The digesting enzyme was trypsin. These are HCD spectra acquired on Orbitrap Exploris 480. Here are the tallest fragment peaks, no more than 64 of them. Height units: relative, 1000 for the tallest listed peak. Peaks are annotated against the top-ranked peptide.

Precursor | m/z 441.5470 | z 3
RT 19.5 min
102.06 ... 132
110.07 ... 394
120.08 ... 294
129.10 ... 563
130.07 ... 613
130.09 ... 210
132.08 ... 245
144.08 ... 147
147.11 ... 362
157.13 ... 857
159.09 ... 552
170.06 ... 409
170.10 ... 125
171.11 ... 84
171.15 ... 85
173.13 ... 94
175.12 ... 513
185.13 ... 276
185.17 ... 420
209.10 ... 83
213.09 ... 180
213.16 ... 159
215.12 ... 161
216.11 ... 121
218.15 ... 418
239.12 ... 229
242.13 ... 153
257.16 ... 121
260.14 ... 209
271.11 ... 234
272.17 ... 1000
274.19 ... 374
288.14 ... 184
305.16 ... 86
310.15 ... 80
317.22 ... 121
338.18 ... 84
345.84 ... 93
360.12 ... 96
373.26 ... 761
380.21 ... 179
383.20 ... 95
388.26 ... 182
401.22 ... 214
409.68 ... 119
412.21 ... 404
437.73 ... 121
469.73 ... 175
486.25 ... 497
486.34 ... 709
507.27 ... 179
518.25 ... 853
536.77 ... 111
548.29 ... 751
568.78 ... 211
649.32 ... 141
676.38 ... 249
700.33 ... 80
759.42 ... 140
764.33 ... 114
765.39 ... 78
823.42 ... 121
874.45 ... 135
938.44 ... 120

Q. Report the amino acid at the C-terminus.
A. It is arginine (R).

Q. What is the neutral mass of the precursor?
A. (m/z − 1.00728) × 3 = 1321.619 Da.

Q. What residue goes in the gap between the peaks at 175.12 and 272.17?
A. Gap 97.05: proline (P), residue mass 97.05.

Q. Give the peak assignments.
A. 175.12 [y1 +R] | 272.17 [y2 +P] | 401.22 [y3 +E] | 548.29 [y4 +F] | 676.38 [y5 +K] | 823.42 [y6 +M[Oxidation]] | 412.21 [y6(2+)] | 938.44 [y7 +D] | 469.73 [y7(2+)] | 518.25 [y8(2+) +P] | 345.84 [y8(3+)] | 568.78 [y9(2+) +T] | 288.14 [b2 +WT] | 383.20 [y3-H2O] | 759.42 [y6-CH4SO] | 380.21 [y6-CH4SO(2+)] | 874.45 [y7-CH4SO] | 437.73 [y7-CH4SO(2+)] | 486.25 [y8-CH4SO(2+)] | 536.77 [y9-CH4SO(2+)] | 260.14 [a2] | 360.12 [internal-PDM[Oxidation]] | 102.06 [imm. E] | 120.08 [imm. F] | 159.09 [imm. W]

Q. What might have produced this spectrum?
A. WTPDM[Oxidation]KFEPR (99%)